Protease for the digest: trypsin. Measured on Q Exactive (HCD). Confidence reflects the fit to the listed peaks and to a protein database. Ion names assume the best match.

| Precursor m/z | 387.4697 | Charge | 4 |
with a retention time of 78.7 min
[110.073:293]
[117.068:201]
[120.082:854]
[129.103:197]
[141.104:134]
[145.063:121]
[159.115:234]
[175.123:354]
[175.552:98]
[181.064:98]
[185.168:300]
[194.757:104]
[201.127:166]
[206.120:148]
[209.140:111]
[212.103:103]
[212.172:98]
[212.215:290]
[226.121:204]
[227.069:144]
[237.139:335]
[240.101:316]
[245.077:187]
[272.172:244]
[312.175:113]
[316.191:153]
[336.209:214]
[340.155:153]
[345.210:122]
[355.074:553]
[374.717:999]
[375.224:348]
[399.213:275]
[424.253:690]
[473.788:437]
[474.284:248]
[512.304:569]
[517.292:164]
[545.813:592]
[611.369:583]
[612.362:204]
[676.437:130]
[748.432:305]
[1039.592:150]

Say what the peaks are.
175.123 y1; 312.175 y2; 399.213 y3; 512.304 y4; 611.369 y5; 748.432 y6; 374.717 y6^2+; 424.253 y7^2+; 473.788 y8^2+; 316.191 y8^3+; 517.292 y9^2+; 345.210 y9^3+; 545.813 y10^2+; 245.077 b2; 227.069 b2-H2O; 340.155 b3-H2O; 117.068 internal GS-CO; 145.063 internal GS; 110.073 imm H

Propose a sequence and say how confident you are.
EDLVGSVVHVLSHR
Certainty: 99%
Close rivals: none

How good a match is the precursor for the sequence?
The error is +15.1 ppm relative to the theoretical m/z of 387.4639.

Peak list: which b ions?
b2.

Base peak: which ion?
Peak at m/z 374.717, assigned y6^2+: the last 6 residues (HVLSHR), charge 2+.